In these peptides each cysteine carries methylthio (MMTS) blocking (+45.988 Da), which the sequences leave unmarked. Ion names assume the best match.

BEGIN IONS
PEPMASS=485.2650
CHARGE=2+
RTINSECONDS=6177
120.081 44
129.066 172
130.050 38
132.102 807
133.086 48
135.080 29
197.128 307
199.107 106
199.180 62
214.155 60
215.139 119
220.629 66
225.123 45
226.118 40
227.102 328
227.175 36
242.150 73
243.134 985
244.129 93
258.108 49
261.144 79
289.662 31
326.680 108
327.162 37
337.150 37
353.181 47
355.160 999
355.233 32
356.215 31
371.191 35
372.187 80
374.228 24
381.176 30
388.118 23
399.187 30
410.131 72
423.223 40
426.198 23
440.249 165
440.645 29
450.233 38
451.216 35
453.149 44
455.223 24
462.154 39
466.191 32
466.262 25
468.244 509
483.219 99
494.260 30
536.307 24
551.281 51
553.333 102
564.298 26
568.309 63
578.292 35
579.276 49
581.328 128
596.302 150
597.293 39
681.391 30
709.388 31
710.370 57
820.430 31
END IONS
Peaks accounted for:
| m/z | ion |
|---|---|
| 132.10 | y1+ |
| 261.14 | y2+ |
| 374.23 | y3+ |
| 129.07 | b2+ |
| 226.12 | b3+ |
| 355.16 | b4+ |
| 483.22 | b5+ |
| 596.30 | b6+ |
| 709.39 | b7+ |
| 243.13 | y2-H2O+ |
| 356.22 | y3-H2O+ |
| 337.15 | b4-H2O+ |
| 466.19 | b5-NH3+ |
| 578.29 | b6-H2O+ |
| 579.28 | b6-NH3+ |
| 455.22 | a5+ |
| 568.31 | a6+ |
| 681.39 | a7+ |
| 199.11 | int PE-CO |
| 199.18 | int IL-CO |
| 214.16 | int QI-CO |
| 227.10 | int PE |
| 227.18 | int IL |
| 242.15 | int QI |
| 258.11 | int EQ |
| 353.18 | int EQI-H2O |
| 355.23 | int QIL |
| 371.19 | int EQI |
| 426.20 | int APEQ |
| 468.24 | int PEQI |
| 581.33 | int PEQIL |
| 710.37 | int PEQILE |
Assignment: GAPEQILEL
Reliability: 0.99
Calculated monoisotopic mass: 968.5179 Da | Error: -2.5 ppm | Matched intensity: 73% | Bond coverage: 7 of 8 | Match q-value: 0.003 | Observed mass: 968.515 Da | Peptide ends: one end was not made by the enzyme | Residues the ladder does not order: G1-A2

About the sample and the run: Sample origin: Marchantia polymorpha. The protein sample was treated with trypsin for digestion. Acquisition: HCD on Orbitrap Exploris 480.